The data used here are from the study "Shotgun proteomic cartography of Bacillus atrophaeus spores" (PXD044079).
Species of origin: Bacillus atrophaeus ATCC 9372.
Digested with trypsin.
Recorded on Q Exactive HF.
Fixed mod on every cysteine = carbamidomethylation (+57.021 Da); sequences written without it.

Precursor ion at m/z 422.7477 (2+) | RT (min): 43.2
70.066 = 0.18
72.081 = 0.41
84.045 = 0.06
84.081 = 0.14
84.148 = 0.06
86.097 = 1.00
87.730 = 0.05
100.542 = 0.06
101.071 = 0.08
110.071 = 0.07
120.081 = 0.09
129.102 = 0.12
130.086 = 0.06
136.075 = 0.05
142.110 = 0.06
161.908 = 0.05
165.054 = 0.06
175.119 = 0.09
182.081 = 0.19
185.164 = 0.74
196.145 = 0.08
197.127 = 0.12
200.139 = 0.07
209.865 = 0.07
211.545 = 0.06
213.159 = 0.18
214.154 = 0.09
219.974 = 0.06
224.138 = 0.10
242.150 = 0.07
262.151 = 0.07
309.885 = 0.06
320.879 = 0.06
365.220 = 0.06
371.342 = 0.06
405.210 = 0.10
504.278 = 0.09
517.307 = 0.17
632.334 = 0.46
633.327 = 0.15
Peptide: VLQLESR
Assignment confidence: 70%
Measured neutral mass: 843.481 Da
Fragment annotation: y1 175.119, y2 262.151, y4 504.278, y5 632.334, b2 213.159, a2 185.164, int(LQ-CO) 214.154, int(LQ) 242.150, imm. V 72.081, imm. E-H2O 84.045, imm. L/I 86.097, imm. Q 101.071